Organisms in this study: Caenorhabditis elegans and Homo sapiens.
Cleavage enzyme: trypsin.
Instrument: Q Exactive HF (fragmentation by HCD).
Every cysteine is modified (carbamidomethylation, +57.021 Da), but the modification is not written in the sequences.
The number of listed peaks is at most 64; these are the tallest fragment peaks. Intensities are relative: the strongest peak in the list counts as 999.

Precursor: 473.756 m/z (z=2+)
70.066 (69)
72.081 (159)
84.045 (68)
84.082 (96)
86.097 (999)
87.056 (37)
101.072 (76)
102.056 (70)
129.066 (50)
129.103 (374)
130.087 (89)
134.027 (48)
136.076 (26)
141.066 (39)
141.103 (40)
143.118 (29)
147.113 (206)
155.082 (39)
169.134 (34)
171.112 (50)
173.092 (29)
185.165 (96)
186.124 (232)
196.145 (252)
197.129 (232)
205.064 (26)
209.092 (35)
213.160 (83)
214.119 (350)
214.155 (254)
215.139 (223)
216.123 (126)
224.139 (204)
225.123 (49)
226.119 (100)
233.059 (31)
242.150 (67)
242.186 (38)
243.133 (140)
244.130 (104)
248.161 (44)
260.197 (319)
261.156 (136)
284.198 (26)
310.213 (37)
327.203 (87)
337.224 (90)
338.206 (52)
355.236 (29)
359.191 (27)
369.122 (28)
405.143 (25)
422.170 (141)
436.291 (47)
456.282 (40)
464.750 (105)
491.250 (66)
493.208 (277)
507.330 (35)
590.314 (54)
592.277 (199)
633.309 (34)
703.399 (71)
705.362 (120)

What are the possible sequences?
QLIVACN[Deamidated]K
Confidence: very strong

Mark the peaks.
72.081 is imm. V, 84.045 is imm. Q-17, 84.082 is imm. K-17, 86.097 is imm. L/I, 101.072 is a1, 129.103 is y1-18, 130.087 is y1-17, 143.118 is internal VA-28, 147.113 is y1, 171.112 is internal VA, 185.165 is internal IV-28, 213.160 is internal IV, 214.155 is a2, 224.139 is b2-18, 225.123 is b2-17, 242.150 is b2, 244.130 is y2-18, 284.198 is internal IVA, 337.224 is b3-18, 338.206 is b3-17, 355.236 is b3, 405.143 is y3-17, 422.170 is y3, 436.291 is b4-18, 464.750 is prec-18(2+), 493.208 is y4, 507.330 is b5-18, 592.277 is y5, 705.362 is y6

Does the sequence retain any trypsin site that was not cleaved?
Missed sites: 0.